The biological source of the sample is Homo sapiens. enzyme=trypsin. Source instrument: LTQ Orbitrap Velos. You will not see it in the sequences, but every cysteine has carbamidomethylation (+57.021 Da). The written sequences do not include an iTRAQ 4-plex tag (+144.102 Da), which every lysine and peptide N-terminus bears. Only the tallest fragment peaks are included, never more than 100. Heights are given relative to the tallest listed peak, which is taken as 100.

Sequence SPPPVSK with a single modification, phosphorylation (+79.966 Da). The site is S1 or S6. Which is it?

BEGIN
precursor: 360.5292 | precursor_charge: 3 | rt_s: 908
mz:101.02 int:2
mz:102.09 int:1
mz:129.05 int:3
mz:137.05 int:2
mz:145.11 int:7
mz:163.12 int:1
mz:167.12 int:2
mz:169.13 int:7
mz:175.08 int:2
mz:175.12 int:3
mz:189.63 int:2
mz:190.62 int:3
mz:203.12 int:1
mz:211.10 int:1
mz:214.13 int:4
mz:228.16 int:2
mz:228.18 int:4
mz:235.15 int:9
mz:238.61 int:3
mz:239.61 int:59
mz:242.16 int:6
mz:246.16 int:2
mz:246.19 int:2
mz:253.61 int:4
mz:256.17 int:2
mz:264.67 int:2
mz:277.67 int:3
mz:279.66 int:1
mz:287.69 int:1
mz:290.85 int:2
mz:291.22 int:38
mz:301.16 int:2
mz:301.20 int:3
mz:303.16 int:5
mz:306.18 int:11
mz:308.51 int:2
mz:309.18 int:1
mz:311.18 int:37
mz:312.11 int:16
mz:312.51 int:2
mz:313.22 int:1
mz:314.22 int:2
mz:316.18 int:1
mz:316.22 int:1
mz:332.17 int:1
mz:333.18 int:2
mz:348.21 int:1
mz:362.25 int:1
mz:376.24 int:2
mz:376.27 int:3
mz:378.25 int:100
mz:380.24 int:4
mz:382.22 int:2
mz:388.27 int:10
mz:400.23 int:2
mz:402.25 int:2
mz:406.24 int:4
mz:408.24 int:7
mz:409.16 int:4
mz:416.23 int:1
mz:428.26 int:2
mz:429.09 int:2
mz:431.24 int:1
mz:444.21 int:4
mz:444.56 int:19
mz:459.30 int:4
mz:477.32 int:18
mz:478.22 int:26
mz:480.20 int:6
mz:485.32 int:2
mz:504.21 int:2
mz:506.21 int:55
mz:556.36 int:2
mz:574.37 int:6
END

The signal assigned to y2 at 378.25, y3 at 477.32 and b3 at 506.21 is compatible with S1 and not with S6. Assigned site S1: S[+79.9663]PPPVSK.

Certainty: near certain
Peak annotations: 189.63 y2++; 287.69 y4++; 291.22 y1; 311.18 b2-H3PO4; 312.11 b1; 378.25 y2; 408.24 b3-H3PO4; 409.16 b2; 459.30 y3-H2O; 477.32 y3; 478.22 a3; 506.21 b3; 556.36 y4-H2O; 574.37 y4